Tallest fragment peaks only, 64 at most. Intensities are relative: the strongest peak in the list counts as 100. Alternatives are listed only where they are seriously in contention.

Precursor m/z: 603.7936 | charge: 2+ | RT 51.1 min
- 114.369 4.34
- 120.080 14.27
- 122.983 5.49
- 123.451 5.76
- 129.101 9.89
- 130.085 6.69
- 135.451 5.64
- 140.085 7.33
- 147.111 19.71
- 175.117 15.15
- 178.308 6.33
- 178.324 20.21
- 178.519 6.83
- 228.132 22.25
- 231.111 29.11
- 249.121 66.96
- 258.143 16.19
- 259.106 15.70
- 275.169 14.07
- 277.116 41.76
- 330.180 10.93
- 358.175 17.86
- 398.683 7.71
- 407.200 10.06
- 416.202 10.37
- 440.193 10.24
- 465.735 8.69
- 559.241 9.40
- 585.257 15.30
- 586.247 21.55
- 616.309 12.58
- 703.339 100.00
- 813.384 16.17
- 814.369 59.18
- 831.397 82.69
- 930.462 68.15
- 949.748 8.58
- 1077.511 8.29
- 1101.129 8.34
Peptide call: EFVQSC[Nethylmaleimide]LQK, 0.99
Elemental formula: C53H83N13O17S; Matched intensity: 75%; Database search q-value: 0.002; Observed mass: 1205.573 Da
Assigned peaks: {"y(1)": 147.111, "y(2)": 275.169, "y(4)": 616.309, "y(5)": 703.339, "y(6)": 831.397, "y(6)^2+": 416.202, "y(7)": 930.462, "y(7)^2+": 465.735, "b(2)": 277.116, "y(1)-18": 129.101, "y(1)-17": 130.085, "y(2)-17": 258.143, "y(6)-18": 813.384, "y(6)-17": 814.369, "y(6)-18^2+": 407.200, "b(2)-18": 259.106, "b(3)-18": 358.175, "a(2)": 249.121, "int. VQ": 228.132, "immonium F": 120.080}

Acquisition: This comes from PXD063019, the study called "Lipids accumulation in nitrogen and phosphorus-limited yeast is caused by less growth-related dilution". The study's record names Yarrowia lipolytica and Rhodotorula toruloides. The sample: strain: IFO0880; material: cells; method: label-free data-dependent acquisition, Orbitrap Fusion Lumos. The peptides result from digestion with trypsin. Fragmentation mode: HCD.